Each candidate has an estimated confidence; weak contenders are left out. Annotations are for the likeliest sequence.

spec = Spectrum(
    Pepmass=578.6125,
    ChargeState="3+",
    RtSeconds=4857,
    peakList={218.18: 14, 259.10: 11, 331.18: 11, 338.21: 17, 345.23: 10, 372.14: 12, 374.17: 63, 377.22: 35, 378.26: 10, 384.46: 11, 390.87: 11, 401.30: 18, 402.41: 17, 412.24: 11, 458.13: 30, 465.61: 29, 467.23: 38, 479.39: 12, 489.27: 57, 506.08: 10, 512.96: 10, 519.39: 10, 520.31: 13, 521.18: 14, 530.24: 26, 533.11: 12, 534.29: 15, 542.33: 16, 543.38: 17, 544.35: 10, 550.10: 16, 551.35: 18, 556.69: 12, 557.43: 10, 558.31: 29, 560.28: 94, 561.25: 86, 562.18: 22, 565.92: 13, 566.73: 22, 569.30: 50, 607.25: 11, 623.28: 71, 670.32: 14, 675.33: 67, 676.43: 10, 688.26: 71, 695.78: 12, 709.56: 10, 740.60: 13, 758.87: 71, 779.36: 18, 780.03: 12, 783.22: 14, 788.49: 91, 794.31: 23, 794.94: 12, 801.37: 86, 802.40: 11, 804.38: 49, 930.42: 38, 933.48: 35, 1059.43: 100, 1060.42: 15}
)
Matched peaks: y2 (218.18), y7(2+) (338.21), y4 (374.17), b8(2+) (465.61), y9(2+) (467.23), y5 (489.27), b9-H2O(2+) (521.18), b9(2+) (530.24), y6-H2O (558.31), b11(2+) (623.28), y7 (675.33), y7+i (676.43), b6 (688.26), y13(2+) (695.78), b13(2+) (709.56), b14(2+) (758.87), y14(2+) (788.49), b15(2+) (794.31), b7 (801.37), b7+i (802.40), y8 (804.38), b8 (930.42), y9 (933.48), b9 (1059.43), b9+i (1060.42)
Match: SAWDDLIEEVSDGVAK [near certain]
Bond coverage: 11 of 15
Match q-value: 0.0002
Source protein: Glycine zipper family protein (JK351_18780, A0A8T5C5V1)
Position in protein: 132-147
Taxon: Haloferax volcanii
Residues the ladder does not order: S1-A2, D4-L6, V10-S11

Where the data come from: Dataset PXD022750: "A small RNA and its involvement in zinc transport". Derived from Haloferax volcanii. Sample conditions: strain: H66; genotype: wild type; material: cells; extract: cytosolic fraction; medium: Hv-Ca medium with uracil; time: exponential phase (OD650 0.6-0.74). enzyme=trypsin. The spectra come from LTQ Orbitrap Velos, and fragmentation was by CID. Fragment m/z values are accurate only to about 0.5.